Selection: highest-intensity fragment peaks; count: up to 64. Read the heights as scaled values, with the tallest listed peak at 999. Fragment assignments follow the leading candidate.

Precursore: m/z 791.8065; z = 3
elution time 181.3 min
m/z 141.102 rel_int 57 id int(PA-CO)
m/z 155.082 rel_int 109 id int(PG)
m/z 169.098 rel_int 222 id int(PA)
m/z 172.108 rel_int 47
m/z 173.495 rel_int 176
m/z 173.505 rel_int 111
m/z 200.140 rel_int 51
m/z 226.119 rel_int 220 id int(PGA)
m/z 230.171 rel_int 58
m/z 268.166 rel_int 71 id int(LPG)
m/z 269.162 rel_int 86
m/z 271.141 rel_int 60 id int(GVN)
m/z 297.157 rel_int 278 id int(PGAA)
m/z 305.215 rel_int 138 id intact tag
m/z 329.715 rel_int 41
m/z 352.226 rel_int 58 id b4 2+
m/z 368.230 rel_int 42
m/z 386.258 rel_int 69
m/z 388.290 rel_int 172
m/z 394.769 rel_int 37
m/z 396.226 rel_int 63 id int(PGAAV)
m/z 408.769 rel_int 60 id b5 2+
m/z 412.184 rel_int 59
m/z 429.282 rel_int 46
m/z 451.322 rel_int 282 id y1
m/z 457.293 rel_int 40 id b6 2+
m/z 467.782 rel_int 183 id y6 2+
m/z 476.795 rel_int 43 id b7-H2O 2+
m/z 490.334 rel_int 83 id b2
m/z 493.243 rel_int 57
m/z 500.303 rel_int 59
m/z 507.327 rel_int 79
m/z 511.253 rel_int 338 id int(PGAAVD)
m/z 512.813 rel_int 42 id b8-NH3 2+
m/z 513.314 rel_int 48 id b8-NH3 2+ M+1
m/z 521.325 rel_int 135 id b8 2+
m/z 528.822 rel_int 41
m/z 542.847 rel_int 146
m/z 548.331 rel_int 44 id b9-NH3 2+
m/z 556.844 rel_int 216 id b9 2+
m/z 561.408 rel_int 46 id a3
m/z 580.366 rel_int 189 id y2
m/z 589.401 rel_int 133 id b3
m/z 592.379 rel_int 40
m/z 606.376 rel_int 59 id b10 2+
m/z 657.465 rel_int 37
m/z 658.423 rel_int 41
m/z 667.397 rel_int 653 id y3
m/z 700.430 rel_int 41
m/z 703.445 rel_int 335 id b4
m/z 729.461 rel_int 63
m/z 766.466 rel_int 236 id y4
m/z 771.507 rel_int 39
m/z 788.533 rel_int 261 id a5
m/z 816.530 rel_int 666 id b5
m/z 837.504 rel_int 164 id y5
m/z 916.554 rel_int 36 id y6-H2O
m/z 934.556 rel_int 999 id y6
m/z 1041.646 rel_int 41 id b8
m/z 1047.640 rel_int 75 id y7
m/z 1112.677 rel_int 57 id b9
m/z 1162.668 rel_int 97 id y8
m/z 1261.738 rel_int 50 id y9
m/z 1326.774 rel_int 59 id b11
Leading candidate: K[TMTpro]GVNLPGAAVDLPAVSEK[TMTpro] [secure, 98%]
PTMs: a TMTpro tag on K1 and a TMTpro tag on K18; Precursor error: +2.2 ppm; Backbone bonds with an ion: 15 of 17; Protein's organism: Mus musculus; Measured neutral mass: 2372.398 Da; Order not fixed by the main ion series: K1-G2, G7-A8

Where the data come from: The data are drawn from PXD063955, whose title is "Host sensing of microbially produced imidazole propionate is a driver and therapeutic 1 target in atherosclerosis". The sample analysed here came from Mus musculus. Proteolytic enzyme: trypsin. Instrument used: Orbitrap Fusion. Fragmentation used: HCD.